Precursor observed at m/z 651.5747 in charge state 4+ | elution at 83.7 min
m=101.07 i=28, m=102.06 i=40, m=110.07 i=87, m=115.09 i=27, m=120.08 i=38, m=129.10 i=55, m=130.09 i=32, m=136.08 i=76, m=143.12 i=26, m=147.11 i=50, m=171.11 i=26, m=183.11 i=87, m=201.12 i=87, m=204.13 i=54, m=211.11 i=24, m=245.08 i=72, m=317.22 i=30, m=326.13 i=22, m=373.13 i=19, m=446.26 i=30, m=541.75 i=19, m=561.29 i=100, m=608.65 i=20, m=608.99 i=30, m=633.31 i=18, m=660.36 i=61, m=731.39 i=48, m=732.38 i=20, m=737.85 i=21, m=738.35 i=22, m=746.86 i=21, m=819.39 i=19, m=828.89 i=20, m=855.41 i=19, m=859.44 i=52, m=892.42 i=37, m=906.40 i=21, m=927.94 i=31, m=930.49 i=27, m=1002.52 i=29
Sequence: EVDEQPQHPLHVTYAGAAVDELGK (confidence 0.90)
Modified residues: none; Molecular formula: C114H175N31O39; Calculated mass: 2602.2663 Da; Bond coverage: 9 of 23; Source protein: Phosphatidylethanolamine-binding protein 1 (PEBP1, P30086); Protein positions: 16-39; Observed mass: 2602.270 Da; Order not shown by the fragments: E1-Y14, G16-A17
Fragment annotation: 101.07 [imm(Q)] | 102.06 [a1] | 110.07 [imm(H)] | 129.10 [y1-H2O] | 130.09 [y1-NH3] | 136.08 [imm(Y)] | 143.12 [AV-CO internal] | 147.11 [y1] | 171.11 [AV internal] | 201.12 [a2] | 204.13 [y2] | 211.11 [b2-H2O] | 245.08 [DE internal] | 317.22 [y3] | 326.13 [b3-H2O] | 373.13 [DEQ internal] | 446.26 [y4] | 561.29 [y5] | 660.36 [y6] | 731.39 [y7] | 746.86 [b13-H2O++] | 828.89 [b14-NH3++] | 859.44 [y9] | 892.42 [b16-H2O++] | 927.94 [b17-H2O++] | 930.49 [y10]

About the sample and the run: The sample derives from Homo sapiens. Sample conditions: method: Q Exactive, LC-MS/MS. The fragmentation method was HCD.